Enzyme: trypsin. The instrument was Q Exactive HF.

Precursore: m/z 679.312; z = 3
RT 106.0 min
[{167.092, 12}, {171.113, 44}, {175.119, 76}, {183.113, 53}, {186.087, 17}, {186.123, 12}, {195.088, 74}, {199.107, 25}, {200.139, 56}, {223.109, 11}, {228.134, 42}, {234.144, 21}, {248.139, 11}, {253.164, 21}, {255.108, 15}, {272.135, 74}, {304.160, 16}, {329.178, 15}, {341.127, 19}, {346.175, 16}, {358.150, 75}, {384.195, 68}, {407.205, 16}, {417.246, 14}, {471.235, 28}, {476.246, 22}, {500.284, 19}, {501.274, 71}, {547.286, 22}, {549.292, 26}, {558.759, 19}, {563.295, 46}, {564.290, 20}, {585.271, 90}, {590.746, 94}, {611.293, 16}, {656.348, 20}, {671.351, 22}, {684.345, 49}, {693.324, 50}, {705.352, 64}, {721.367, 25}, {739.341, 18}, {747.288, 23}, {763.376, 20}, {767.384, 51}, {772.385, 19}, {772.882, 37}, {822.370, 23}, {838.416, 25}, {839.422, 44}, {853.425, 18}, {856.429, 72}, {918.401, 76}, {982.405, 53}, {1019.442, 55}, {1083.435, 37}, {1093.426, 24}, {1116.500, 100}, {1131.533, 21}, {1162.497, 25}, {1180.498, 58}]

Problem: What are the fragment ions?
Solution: 175.119 y1 +R | 304.160 y2 +E | 417.246 y3 +L | 693.324 y5 +EM[Oxidation] | 822.370 y6 +E | 982.405 y7 +C[Carbamidomethyl] | 1083.435 y8 +T | 1180.498 y9 +P | 590.746 y9++ | 195.088 b2 +GH | 358.150 b3 +Y | 471.235 b4 +L | 585.271 b5 +N | 684.345 b6 +V | 856.429 b8 +TA | 500.284 y4-CH4SO | 918.401 y7-CH4SO | 1019.442 y8-CH4SO | 1116.500 y9-CH4SO | 1162.497 y9-H2O | 767.384 b7-H2O | 384.195 b7-H2O++ | 838.416 b8-H2O | 167.092 a2 | 656.348 a6 | 171.113 int. PT-CO | 199.107 int. PT | 200.139 int. LN-CO | 228.134 int. LN

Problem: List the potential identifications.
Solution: GHYLNVTAPTC[Carbamidomethyl]EEM[Oxidation]LER (prob. 99%)